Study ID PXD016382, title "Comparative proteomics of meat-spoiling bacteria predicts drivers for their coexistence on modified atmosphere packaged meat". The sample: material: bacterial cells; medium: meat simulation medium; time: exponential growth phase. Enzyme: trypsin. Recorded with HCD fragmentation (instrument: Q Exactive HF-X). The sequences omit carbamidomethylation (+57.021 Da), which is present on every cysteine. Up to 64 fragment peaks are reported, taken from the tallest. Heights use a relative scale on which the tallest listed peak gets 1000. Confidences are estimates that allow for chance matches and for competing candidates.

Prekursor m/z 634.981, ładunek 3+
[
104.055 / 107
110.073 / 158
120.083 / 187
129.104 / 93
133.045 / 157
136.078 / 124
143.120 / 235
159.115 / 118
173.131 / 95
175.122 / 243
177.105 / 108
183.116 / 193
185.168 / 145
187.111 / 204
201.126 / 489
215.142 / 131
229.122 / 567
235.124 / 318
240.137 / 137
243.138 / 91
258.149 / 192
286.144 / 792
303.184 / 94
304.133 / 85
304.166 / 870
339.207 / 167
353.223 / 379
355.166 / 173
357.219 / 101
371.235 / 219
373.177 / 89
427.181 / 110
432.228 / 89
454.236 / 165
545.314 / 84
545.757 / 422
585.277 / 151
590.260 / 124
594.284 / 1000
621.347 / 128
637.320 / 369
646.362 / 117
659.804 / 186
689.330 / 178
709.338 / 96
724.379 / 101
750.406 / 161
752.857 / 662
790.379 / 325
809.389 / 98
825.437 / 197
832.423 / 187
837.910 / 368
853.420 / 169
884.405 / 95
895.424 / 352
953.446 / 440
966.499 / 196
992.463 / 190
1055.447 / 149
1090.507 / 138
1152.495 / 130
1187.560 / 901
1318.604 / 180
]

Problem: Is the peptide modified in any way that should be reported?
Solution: No, none.

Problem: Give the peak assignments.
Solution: 175.122 = y1+ +R, 304.166 = y2+ +E, 590.260 = y5+ +NGD, 689.330 = y6+ +V, 790.379 = y7+ +T, 953.446 = y8+ +Y, 1090.507 = y9+ +H, 545.757 = y9++, 1187.560 = y10+ +P, 594.284 = y10++, 1318.604 = y11+ +M, 659.804 = y11++, 709.338 = y12++ +V, 752.857 = y13++ +S, 837.910 = y15++ +GI, 895.424 = y16++ +D, 229.122 = b2+ +ID, 286.144 = b3+ +G, 585.277 = y10-H2O++, 201.126 = a2+, 258.149 = a3+, 159.115 = SV-CO internal, 187.111 = SV internal, 235.124 = PH internal, 357.219 = GISV internal, 373.177 = DGIS internal, 104.055 = imm(M), 110.073 = imm(H), 136.078 = imm(Y)

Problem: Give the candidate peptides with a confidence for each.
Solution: IDGISVMPHYTVNGDER (99%)

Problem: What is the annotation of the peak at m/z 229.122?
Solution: The peak at m/z 229.122 is b2+: the first 2 residues (ID), charge 1+.

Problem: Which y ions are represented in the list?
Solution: y1, y2, y5, y6, y7, y8, y9, y10, y11, y12, y13, y15 and y16.

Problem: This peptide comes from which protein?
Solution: Lipid II isoglutaminyl synthase (glutamine-hydrolyzing) subunit GatD (gatD, A0A2X0RZ09, Brochothrix thermosphacta), residues 113 to 129.

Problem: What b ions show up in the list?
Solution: b2 and b3.